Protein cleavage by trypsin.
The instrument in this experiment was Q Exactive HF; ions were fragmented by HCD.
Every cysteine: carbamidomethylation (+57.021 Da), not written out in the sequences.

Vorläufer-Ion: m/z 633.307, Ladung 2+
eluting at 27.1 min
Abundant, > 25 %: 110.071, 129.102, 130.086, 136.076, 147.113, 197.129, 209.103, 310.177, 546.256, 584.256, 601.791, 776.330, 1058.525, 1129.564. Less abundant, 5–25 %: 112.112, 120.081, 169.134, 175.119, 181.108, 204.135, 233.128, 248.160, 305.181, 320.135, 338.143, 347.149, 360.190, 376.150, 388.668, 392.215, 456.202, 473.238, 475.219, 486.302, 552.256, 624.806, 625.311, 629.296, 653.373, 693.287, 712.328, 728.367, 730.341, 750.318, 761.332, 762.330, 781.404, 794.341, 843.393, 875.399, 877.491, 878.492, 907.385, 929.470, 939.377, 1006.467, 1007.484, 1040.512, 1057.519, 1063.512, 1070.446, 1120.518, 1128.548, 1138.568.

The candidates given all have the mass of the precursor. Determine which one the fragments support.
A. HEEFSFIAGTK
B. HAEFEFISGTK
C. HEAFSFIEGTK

Option B, HAEFEFISGTK. The matched b and y ions number 4 for A, 10 for B and 6 for C.

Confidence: 90%
Assignments: imm. H 110.071, imm. F 120.081, y(1)-H2O 129.102, y(1)-NH3 130.086, y(1) 147.113, a(2) 181.108, b(2) 209.103, y(2) 248.160, y(3) 305.181, b(3)-H2O 320.135, b(3) 338.143, y(4) 392.215, prec-NH3^2 624.806, prec-NH3^2 13C 625.311, b(6) 761.332, y(7) 781.404, y(9)-NH3 1040.512, y(9) 1057.519, y(10) 1128.548